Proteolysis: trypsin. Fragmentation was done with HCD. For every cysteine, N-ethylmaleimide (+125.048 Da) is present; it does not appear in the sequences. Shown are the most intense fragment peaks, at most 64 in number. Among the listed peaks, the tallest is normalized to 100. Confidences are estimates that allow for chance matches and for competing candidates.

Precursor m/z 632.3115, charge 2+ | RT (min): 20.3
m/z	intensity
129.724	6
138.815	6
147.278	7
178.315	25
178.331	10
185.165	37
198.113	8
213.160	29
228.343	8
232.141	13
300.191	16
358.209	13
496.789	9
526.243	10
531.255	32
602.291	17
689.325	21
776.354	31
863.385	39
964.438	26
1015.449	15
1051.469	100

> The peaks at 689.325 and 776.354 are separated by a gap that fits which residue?
Peak-to-peak difference 87.029; matches serine (S), residue mass 87.032.

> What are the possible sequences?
{"VLSTSSSAPSDGR": "99%"}

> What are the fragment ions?
mz,ion
232.141,y2
531.255,y5
602.291,y6
689.325,y7
776.354,y8
863.385,y9
964.438,y10
1051.469,y11
526.243,y11++
213.160,b2
300.191,b3
185.165,a2

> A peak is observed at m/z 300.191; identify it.
m/z 300.191 is due to b3, that is, the first 3 residues (VLS), charge 1+.

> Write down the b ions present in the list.
b2 and b3.

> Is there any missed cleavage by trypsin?
The peptide contains none.